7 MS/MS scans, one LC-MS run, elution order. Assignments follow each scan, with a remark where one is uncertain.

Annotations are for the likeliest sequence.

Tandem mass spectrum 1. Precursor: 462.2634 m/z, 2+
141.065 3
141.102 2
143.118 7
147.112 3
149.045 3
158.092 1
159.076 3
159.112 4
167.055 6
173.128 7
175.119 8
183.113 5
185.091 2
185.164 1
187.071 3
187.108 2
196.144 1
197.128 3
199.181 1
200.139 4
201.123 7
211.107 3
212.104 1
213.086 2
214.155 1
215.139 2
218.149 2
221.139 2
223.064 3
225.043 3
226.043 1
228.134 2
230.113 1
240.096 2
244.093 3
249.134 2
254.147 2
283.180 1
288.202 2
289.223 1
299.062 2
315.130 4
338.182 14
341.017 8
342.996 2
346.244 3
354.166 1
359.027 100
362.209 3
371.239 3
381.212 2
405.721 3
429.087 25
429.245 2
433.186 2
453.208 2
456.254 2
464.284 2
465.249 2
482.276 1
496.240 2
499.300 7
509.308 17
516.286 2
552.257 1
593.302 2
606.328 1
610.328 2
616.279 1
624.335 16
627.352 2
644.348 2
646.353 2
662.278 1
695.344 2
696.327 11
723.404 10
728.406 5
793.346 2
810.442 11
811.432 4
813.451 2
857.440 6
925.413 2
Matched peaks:
mz,ion
509.308,y4
624.335,y5
810.442,y7
723.404,y6
173.128,a2
201.123,b2
183.113,b2-18
346.244,y3
147.112,y1
405.721,y7(2+)
362.209,y6(2+)
289.223,y2
606.328,y5-18
Sequence: LSVDYGK(+14.02)K, 0.80 or LSVDYGKK(+14.02), 0.05

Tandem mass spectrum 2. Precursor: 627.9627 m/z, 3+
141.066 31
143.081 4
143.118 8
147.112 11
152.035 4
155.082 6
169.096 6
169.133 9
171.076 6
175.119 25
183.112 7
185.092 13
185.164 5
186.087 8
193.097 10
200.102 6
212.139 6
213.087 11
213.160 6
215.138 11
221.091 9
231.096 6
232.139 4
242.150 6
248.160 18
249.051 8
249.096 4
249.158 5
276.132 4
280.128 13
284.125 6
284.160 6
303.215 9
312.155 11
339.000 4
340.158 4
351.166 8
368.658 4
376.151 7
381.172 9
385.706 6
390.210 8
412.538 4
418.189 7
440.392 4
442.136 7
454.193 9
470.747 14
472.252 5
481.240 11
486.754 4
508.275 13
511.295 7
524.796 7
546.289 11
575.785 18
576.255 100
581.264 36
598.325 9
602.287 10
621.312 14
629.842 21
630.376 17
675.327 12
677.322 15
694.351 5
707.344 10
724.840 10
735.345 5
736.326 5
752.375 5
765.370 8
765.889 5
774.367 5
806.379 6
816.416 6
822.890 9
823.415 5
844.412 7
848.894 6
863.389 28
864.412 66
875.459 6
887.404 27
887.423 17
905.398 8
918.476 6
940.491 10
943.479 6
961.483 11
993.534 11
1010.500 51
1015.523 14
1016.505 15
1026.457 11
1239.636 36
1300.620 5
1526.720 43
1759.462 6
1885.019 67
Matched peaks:
mz,ion
864.412,y8
1526.720,y15
581.264,y5
175.119,y1
677.322,y6-17
961.483,y9
481.240,y9(2+)
707.344,y14(2+)
454.193,int(P(+15.99)GP(+15.99)P(+15.99)G)
186.087,b2
284.125,int(P(+15.99)GP(+15.99))
943.479,y9-18
284.160,int(P(+15.99)GI)
848.894,y17(2+)
736.326,b8
1300.620,y13
694.351,y6
232.139,y2
Sequence: GQP(+15.99)GP(+15.99)P(+15.99)GPQGPP(+15.99)GIGYEGR, 0.65

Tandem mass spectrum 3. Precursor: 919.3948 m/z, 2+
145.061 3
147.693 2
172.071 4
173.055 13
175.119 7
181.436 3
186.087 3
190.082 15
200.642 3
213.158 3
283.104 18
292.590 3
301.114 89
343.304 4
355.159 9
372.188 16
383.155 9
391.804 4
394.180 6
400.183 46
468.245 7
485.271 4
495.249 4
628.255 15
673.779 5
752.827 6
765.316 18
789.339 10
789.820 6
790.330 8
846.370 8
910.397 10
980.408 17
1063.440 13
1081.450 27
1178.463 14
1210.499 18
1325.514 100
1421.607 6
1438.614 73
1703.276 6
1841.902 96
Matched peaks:
mz,ion
1325.514,y11
301.114,b3
1438.614,y12
400.183,b4
1081.450,y9
765.316,y6
1210.499,y10
283.104,b3-18
980.408,y8
372.188,a4
628.255,y5
173.055,b2
1063.440,y9-18
910.397,p-18(2+)
789.339,b14(2+)
383.155,b4-17
1421.607,y12-17
495.249,b5-18
145.061,a2
186.087,int(GQ)
213.158,int(VI)
Sequence: DGQVIN(+0.98)ETSQHHDDLE, 0.99
Modifications: deamidation on N6
Formula: C74H112N22O33
Error: -0.6 ppm
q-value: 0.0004
Residues the ladder does not order: D1-G2, S9-Q10, H12-D14, L15-E16

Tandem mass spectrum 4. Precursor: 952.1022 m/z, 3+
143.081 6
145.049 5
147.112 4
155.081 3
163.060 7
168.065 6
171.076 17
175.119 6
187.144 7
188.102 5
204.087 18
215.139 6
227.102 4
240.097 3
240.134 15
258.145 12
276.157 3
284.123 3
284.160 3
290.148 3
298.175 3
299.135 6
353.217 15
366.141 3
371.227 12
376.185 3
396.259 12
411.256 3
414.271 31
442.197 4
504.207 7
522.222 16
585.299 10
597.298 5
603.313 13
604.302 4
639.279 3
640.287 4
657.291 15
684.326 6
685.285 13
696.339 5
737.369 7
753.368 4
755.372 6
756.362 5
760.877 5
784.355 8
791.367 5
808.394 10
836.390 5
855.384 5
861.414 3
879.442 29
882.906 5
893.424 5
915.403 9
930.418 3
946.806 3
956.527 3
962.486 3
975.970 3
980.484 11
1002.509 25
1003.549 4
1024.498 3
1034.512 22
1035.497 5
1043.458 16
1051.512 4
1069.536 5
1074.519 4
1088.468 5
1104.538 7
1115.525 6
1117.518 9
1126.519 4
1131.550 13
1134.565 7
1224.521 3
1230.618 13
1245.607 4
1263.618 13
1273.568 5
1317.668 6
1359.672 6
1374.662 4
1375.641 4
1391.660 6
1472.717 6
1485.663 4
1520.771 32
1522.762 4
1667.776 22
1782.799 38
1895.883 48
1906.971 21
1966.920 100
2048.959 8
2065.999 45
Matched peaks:
mz,ion
879.442,y9
240.134,b2-18
353.217,b3-18
371.227,b3
258.145,b2
808.394,y8
737.369,y7
791.367,y8-17
147.112,y1
1074.519,b9-18
1485.663,y14
1224.521,b22-17(2+)
861.414,y9-18
276.157,y2
Sequence: EKLC(+57.02)YVALDFEQEM(+15.99)AMAASSSSLEK picked at isotope +1, 0.30 or EKLC(+57.02)YVALDFEQEMAM(+15.99)AASSSSLEK picked at isotope +1, 0.20

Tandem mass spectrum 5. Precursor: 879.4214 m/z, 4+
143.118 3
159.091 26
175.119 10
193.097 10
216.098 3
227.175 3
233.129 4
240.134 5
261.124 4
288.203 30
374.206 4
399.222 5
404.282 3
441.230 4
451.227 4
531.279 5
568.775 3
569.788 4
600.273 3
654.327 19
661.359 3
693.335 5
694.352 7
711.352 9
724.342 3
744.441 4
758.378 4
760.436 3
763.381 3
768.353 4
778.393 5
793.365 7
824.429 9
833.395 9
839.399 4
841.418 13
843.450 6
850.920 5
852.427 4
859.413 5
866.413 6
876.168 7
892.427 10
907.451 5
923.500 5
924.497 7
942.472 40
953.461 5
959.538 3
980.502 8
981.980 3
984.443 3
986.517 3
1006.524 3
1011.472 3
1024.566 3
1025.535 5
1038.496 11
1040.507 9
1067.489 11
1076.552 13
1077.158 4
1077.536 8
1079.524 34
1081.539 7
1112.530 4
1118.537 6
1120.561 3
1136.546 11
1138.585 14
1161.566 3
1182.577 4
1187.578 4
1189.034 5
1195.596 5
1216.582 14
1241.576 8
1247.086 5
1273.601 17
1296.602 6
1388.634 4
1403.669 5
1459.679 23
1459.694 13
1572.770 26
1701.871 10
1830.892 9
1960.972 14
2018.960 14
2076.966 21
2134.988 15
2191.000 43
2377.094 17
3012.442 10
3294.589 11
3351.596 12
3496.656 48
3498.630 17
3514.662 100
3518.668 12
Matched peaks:
mz,ion
3514.662,p
2191.000,y16
942.472,y7
288.203,y2
159.091,W immonium
1572.770,y11
1459.679,y10
654.327,y14(3+)
2377.094,y17
1273.601,y9
1138.585,b10
1960.972,y14
841.418,y6
3351.596,y26
1136.546,y8
1038.496,y15(2+)
3012.442,y23
175.119,y1
711.352,b12-18(2+)
694.352,y5
1118.537,y8-18
1296.602,y19(2+)
923.500,b8
1189.034,y17(2+)
850.920,y12(2+)
531.279,y4
261.124,b2
569.788,b10(2+)
1112.530,b18-18(2+)
374.206,b3
233.129,a2
227.175,int(II)
1120.561,b10-18
1006.524,b9-18
1024.566,b9
568.775,y8(2+)
216.098,int(TN)
Sequence: YPIEHGIITNWDDMEKIWHH(+57.02)TFYNELR, 0.75

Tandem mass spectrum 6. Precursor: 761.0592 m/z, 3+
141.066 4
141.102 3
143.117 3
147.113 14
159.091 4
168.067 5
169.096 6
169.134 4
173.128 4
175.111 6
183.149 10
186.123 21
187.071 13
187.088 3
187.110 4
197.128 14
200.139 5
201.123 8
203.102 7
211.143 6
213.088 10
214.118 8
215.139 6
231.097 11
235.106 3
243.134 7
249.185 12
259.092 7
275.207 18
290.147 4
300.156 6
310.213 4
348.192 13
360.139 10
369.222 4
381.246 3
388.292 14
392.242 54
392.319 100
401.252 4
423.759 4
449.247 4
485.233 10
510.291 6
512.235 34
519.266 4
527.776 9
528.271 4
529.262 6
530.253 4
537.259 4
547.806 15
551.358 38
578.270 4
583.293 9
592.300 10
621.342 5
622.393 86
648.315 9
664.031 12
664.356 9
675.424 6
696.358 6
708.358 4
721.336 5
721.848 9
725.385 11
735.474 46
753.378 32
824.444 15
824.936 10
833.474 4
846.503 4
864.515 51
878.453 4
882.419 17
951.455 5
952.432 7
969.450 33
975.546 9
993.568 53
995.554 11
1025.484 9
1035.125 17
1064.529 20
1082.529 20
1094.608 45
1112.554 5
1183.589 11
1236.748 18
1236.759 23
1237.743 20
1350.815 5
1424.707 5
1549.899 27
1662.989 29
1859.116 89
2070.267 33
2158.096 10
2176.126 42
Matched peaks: no ion series assigned
Sequence: none found

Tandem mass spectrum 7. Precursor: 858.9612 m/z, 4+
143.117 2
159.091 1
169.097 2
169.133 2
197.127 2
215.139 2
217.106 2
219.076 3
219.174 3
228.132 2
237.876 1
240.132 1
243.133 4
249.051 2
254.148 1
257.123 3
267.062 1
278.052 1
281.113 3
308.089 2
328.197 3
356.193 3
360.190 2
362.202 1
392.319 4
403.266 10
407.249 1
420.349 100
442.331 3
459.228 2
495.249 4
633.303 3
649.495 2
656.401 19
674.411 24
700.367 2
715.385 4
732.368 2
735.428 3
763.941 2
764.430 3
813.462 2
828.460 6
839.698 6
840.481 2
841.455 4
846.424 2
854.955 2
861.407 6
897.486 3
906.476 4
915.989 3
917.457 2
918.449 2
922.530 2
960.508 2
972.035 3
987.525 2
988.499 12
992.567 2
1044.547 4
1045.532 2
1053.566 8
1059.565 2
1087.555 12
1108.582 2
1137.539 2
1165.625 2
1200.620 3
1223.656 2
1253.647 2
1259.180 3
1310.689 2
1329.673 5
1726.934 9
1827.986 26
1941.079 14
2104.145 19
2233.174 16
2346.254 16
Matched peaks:
mz,ion
1827.986,y17
2104.145,y19
2233.174,y20
2346.254,y21
1941.079,y18
988.499,b11
1087.555,b12
403.266,y3
1726.934,y16
828.460,y15(2+)
1329.673,b14
715.385,b8
328.197,a5
633.303,int(PVYMAA)
257.123,int(NAA)
356.193,b5
846.424,b9
917.457,b10
360.190,int(PVY)
1059.565,a12
763.941,y14(2+)
1108.582,y20-17(2+)
854.955,y16-18(2+)
228.132,b3
987.525,y9
Sequence: VGAGAPVYMAAVLEYLTAEILELAGNAARDNK(+14.02)K, 0.50 or VGAGAPVYMAAVLEYLTAEILELAGNAARDNKK(+14.02), 0.40

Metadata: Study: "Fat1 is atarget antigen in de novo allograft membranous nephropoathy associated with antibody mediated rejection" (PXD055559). Sampled organism(s): Homo sapiens. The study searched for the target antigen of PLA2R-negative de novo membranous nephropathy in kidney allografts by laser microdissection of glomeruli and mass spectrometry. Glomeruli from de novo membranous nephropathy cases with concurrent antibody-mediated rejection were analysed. Recorded for this sample: material: kidney allograft glomeruli (laser-microdissected, FFPE). Digestion was done with trypsin. The mass spectrometer was Q Exactive.